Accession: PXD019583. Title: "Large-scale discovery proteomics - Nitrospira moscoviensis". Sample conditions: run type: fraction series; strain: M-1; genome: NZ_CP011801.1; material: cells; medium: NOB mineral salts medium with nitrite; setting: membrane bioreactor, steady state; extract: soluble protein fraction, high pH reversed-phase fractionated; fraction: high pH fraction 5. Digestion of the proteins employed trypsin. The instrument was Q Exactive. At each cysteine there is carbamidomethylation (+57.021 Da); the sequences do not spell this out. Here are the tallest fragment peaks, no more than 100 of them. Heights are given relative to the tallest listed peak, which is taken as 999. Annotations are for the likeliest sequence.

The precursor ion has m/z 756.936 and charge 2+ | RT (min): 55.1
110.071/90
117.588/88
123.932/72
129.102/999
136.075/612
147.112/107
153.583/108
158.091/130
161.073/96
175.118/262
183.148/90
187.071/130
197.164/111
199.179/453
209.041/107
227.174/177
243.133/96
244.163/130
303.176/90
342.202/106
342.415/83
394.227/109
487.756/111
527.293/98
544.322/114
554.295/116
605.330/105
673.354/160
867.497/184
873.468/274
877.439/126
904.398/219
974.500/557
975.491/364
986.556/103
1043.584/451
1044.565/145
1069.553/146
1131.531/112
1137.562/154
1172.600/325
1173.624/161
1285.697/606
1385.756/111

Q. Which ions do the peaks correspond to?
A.
1285.70,y12+
1043.58,y10+
1172.60,y11+
873.47,y8+
175.12,y1+
673.35,y6+
158.09,y1-NH3+
544.32,y5+
342.20,int. VLE
986.56,y9+
527.29,y5-NH3+
303.18,y3+

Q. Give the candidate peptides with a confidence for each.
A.
1. KVLEGITVEQLAGR (prob. 99%)

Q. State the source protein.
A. Putative HTH-type transcriptional regulator, rrf2 family (NITMOv2_0333, A0A0K2G719), residues 122 to 135.

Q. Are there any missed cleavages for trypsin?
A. The chain stayed uncut after K1, which makes 1.

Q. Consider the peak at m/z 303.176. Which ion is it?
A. The peak at m/z 303.176 belongs to y3+, i.e. the last 3 residues (AGR), charge 1+.